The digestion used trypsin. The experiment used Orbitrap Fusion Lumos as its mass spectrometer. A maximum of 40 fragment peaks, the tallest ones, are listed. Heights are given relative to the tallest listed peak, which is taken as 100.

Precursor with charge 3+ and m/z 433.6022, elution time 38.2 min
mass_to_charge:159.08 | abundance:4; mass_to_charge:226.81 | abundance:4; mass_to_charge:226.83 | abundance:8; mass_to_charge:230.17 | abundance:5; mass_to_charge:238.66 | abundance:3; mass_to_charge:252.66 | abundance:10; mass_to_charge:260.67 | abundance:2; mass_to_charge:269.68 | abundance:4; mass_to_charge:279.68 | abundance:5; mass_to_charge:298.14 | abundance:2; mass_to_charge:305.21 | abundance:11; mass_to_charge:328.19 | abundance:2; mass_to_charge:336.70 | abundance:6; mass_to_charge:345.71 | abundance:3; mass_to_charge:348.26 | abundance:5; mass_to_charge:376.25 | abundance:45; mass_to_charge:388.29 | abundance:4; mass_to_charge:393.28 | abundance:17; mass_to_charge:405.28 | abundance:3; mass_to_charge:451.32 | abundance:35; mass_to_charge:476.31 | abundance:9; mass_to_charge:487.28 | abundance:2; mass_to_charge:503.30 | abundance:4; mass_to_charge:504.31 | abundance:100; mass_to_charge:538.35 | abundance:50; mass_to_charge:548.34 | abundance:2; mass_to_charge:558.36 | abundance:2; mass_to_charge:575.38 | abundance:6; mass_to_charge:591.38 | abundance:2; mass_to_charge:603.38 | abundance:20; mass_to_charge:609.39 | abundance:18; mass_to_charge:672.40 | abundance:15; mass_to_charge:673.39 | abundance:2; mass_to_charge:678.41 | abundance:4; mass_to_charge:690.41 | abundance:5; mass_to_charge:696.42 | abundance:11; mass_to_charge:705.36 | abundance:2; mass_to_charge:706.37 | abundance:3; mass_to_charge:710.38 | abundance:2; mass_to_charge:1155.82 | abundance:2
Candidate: [+304.2071]-AQVSASK[+304.2071]
Chance of being right: 99%
PTMs: a TMTpro tag on the N-terminus and a TMTpro tag on K7
Molecular formula: C44[13C]14H101N11[15N]4O17
Calculated mass: 1297.7851 Da
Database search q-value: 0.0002
Measured neutral mass: 1297.785 Da
Order not shown by the fragments: none
Labelled peaks: 159.08 -> int. SA, 260.67 -> y2-H2O++, 269.68 -> y2++, 305.21 -> intact tag, 348.26 -> a1, 376.25 -> b1, 451.32 -> y1, 476.31 -> a2, 487.28 -> b2-NH3, 504.31 -> b2, 538.35 -> y2, 575.38 -> a3, 591.38 -> y3-H2O, 603.38 -> b3, 609.39 -> y3, 672.40 -> b4-H2O, 678.41 -> y4-H2O, 690.41 -> b4, 696.42 -> y4